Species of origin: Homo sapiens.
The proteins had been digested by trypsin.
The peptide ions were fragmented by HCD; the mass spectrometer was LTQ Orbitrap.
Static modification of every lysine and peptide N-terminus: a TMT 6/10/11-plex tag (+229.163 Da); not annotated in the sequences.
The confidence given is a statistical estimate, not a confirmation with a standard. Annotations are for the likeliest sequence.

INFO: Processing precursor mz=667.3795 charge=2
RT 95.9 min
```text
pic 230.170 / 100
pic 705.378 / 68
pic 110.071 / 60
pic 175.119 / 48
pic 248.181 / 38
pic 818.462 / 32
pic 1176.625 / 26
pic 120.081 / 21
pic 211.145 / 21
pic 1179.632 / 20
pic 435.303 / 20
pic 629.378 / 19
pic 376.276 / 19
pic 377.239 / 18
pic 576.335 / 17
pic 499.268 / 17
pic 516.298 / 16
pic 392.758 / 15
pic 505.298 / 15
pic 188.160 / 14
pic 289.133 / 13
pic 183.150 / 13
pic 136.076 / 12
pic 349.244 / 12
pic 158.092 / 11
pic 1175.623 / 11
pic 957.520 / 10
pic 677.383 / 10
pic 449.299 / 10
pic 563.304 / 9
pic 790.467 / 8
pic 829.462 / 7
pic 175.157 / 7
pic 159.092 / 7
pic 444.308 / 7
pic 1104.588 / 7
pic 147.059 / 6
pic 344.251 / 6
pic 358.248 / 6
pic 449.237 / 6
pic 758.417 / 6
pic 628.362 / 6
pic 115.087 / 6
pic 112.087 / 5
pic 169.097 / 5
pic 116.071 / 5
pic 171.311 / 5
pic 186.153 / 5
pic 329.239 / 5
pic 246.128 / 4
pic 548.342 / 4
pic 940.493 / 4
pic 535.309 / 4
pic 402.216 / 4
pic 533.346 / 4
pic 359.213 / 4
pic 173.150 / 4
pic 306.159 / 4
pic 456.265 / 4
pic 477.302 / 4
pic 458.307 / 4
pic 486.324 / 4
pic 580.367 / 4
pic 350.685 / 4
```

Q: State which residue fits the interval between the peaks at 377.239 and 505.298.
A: The match is glutamine (Q): gap 128.059, residue mass 128.059.

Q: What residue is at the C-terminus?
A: Residue: arginine (R).

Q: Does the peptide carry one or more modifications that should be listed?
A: The answer is no.

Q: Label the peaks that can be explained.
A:
y1: 175.119
y2: 306.159
y4: 516.298
y5: 629.378
y6: 758.417
y7: 829.462
y8: 957.520
b1: 377.239
b2: 505.298
b3: 576.335
b4: 705.378
b5: 818.462
y1-NH3: 158.092
y2-NH3: 289.133
y3-NH3: 402.216
y4-NH3: 499.268
y8-NH3: 940.493
a1: 349.244
a2: 477.302
a3: 548.342
a4: 677.383
a5: 790.467
immonium R-NH3: 112.087
immonium F: 120.081
whole tag: 230.170

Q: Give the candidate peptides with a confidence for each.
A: FQAEIPLMR (confidence 0.99)

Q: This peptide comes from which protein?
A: Mitotic deacetylase-associated SANT domain protein (MIDEAS, Q6PJG2), residues 729 to 737.

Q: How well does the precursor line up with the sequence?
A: Error in ppm: +1.3 (calculated m/z 667.3786).

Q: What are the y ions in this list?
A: y1, y2, y4, y5, y6, y7 and y8.

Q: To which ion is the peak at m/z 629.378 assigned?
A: The m/z 629.378 peak is y5, meaning the last 5 residues (IPLMR), charge 1+.